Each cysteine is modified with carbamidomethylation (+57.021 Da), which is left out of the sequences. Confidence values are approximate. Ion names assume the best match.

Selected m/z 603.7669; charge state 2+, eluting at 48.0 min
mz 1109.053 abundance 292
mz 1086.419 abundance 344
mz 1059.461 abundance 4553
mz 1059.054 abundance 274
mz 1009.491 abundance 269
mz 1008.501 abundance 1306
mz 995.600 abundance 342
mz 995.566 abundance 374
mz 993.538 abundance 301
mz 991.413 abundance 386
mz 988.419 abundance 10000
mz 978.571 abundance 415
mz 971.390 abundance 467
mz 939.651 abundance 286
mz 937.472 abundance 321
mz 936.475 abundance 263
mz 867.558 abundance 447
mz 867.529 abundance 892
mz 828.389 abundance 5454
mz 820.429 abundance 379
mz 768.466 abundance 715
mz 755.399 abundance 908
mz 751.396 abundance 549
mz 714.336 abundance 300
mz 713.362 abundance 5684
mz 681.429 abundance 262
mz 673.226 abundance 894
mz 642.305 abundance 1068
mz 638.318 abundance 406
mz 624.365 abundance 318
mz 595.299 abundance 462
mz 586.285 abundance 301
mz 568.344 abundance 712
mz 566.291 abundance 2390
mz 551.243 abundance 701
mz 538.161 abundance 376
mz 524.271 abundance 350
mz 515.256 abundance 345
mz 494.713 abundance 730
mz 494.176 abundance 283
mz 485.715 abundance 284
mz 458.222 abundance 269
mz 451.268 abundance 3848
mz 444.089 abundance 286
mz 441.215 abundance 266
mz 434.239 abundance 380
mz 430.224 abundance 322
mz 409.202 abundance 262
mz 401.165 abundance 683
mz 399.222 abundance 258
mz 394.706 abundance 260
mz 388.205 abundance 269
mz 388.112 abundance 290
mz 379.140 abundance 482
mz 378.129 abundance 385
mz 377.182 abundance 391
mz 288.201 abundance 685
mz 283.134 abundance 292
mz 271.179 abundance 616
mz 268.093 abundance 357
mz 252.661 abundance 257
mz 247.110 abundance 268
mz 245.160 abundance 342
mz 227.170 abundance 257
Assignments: y2 at 288.20, y3 at 451.27, y4 at 566.29, y5 at 713.36, y6 at 828.39, y7 at 988.42, y7++ at 494.71, y8 at 1059.46, b3 at 379.14, b4 at 494.18, y2-NH3 at 271.18, y3-NH3 at 434.24, y7-NH3 at 971.39, y7-H2O++ at 485.72, int DFD at 378.13, int CDFD at 538.16
Top candidate: FACDFDYLR
P(correct): 0.99
Modified residues: only the fixed ones
Chemical formula: C55H75N13O16S
Error: +1.4 ppm
Cleavages seen: 7 of 8
Protein match: Beta-galactosidase (GLB1, P16278)
Location: 193-201
Specificity: one end was not made by the enzyme
Stretches of unproven order: L8-R9

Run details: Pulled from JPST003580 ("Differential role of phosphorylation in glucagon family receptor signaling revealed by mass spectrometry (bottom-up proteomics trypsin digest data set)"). The sample analysed here came from Homo sapiens. The sample: strain: FreeStyle 293-F; material: cells; treatment: vehicle (DMSO); time: 10 min. Digest: trypsin.